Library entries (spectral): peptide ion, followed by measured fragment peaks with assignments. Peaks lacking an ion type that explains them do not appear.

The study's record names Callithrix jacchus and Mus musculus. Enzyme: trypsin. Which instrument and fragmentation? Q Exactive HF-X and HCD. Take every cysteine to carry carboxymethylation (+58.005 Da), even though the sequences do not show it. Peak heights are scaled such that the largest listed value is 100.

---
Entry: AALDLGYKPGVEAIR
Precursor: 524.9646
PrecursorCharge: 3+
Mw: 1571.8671
mz: [115.087, 136.076, 143.081, 175.119, 256.164, 286.139, 300.155, 359.239, 371.195, 435.264, 488.282, 545.308, 601.848, 644.372, 659.362, 715.904, 723.416, 741.425, 869.520]
intensity: [26, 46, 25, 23, 6, 15, 10, 5, 7, 8, 5, 7, 12, 7, 14, 6, 5, 100, 9]
label: ["a2", "imm Y", "b2", "y1", "b3", "int(DLG)", "int(ALD)", "y3", "b4", "y8^2", "y4", "y10^2", "y11^2", "y6", "y12^2", "y13^2", "y7-H2O", "y7", "y8"]
How sure: very strong